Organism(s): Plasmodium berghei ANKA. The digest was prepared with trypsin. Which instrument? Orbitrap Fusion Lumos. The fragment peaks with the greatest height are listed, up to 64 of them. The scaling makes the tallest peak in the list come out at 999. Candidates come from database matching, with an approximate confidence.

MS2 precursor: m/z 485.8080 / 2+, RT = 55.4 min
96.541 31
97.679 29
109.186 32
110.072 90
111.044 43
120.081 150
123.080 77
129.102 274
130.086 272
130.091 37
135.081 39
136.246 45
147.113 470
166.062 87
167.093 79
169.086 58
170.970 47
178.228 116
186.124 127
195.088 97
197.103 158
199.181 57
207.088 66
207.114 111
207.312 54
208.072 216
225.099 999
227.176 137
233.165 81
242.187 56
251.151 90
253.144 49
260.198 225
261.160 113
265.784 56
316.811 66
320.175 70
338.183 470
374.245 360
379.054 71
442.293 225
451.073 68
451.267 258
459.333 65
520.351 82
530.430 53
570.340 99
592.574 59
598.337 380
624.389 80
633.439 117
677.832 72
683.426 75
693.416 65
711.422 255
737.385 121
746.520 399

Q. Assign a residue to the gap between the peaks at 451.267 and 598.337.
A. Gap 147.070: phenylalanine (F), residue mass 147.068.

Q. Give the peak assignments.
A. 110.072 (imm H), 120.081 (imm F), 129.102 (y1-H2O), 130.086 (y1-NH3), 147.113 (y1), 197.103 (a2), 199.181 (int(LI-CO)), 207.088 (b2-H2O), 225.099 (b2), 227.176 (int(LI)), 233.165 (int(IF-CO)), 242.187 (y2-H2O), 251.151 (int(HL)), 260.198 (y2), 261.160 (int(IF)), 320.175 (b3-H2O), 338.183 (b3), 374.245 (int(LIF)), 442.293 (y7^2), 451.267 (b4), 520.351 (y4), 570.340 (a5), 598.337 (b5), 633.439 (y5), 683.426 (a6), 693.416 (b6-H2O), 711.422 (b6), 746.520 (y6)

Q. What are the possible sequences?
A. SHLIFIIK (prob. 0.99)